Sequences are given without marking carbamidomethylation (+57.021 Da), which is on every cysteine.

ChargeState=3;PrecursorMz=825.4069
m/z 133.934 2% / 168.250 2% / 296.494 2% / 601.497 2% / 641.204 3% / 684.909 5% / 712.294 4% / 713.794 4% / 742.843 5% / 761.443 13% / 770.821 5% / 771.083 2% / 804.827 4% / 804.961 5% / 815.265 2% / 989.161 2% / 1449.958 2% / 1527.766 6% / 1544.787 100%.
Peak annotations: no ion series assigned
What it could be: no reliable match
Neutral mass: 2473.199 Da

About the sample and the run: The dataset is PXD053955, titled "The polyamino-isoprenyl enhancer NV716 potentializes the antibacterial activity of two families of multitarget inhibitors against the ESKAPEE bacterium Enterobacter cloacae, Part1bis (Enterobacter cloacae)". Species of origin: Enterobacter cloacae. Sample conditions: strain: ATCC 23355; material: cell lysate; extract: streptavidin enrichment of click-labelled proteins. Digestion protease: trypsin. Mass spectrometer used: Q Exactive Plus. These are deconvoluted peaks, so an ion of higher charge, the precursor included, can appear at its 1+ m/z.